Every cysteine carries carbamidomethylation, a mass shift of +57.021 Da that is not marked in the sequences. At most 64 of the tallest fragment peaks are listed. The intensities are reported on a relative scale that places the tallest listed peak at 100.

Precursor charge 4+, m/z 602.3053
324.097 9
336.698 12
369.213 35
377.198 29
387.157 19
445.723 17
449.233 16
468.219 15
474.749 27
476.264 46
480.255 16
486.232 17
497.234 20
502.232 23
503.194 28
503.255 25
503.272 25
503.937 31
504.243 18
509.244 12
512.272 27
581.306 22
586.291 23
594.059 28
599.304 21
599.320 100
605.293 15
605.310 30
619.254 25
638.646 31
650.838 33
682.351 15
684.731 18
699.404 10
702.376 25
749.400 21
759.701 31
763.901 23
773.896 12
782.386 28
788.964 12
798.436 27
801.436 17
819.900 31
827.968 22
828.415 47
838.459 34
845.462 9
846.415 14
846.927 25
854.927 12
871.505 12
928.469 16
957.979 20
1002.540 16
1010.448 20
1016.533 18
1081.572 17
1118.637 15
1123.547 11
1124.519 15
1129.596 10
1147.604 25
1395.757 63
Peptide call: IVRDDVFTSIHIEEFEVMAR (0.90)
Theoretical neutral mass: 2405.2049 Da
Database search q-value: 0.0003
Protein: DNA-directed RNA polymerase subunit beta (rpoB, B8GZW7)
Location: 828-847
Measured neutral mass: 2405.192 Da
Order not fixed by the main ion series: I1-D5, T8-H11, E13-F15, M18-R20
Fragment ions:
- 599.32: b5
- 828.42: b7-17
- 476.26: y4
- 605.31: y5
- 377.20: y3
- 581.31: b5-18
- 1010.45: y8
- 486.23: internal-VRDD
- 846.42: y14-17(2+)
- 854.93: y14(2+)
- 1123.55: y9
- 1129.60: b10-17
- 845.46: b7

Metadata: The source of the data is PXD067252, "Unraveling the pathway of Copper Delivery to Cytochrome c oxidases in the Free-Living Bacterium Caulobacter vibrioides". Taxon: Caulobacter vibrioides NA1000. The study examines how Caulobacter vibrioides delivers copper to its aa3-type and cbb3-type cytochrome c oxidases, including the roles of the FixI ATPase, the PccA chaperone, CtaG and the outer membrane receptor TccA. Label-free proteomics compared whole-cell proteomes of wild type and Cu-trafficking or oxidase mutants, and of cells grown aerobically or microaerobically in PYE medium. Experimental condition: strain: NA1000; material: whole cells. Protease for the digest: trypsin. Which instrument? timsTOF Pro.